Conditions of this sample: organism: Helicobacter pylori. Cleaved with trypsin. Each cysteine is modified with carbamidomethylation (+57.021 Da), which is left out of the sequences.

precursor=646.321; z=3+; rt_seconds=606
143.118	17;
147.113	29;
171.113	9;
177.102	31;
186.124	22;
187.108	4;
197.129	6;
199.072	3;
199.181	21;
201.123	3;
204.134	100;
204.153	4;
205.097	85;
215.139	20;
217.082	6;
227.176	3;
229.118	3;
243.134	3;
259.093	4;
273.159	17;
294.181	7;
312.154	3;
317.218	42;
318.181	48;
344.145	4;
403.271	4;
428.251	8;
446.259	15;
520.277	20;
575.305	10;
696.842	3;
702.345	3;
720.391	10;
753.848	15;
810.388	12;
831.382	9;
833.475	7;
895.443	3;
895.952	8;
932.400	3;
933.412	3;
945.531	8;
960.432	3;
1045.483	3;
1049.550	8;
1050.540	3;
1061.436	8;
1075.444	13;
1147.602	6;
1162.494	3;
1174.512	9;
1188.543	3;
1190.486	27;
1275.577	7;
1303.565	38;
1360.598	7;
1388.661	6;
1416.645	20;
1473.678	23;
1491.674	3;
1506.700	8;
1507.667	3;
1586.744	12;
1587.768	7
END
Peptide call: FGLLDDESDRTLEEIGK 99%
Elemental formula: C83H133N21O32; Calculated mass: 1935.9426 Da; Intensity explained: 67%; Bonds covered: 11 of 16; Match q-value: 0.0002; Source protein: RNA polymerase sigma factor RpoD (rpoD, P55993); Neutral mass: 1935.941 Da; Residues the ladder does not order: D5-E7, S8-D9, R10-L12
Marked peaks:
143.118	GL-CO internal
147.113	y1
171.113	GL internal
177.102	a2
186.124	y2-H2O
187.108	y2-NH3
197.129	TL-H2O internal
199.072	ES-H2O internal
199.181	LL-CO internal
201.123	LD-CO internal
204.134	y2
205.097	b2
215.139	TL internal
217.082	ES internal
227.176	LL internal
229.118	LD internal
243.134	LE internal
259.093	EE internal
317.218	y3
318.181	b3
344.145	LDD internal
428.251	y4-H2O
446.259	y4
575.305	y5
753.848	y13²⁺
810.388	y14²⁺
895.443	y16²⁺
945.531	y8
1147.602	y10
1473.678	b13-H2O
1491.674	b13
1506.700	y13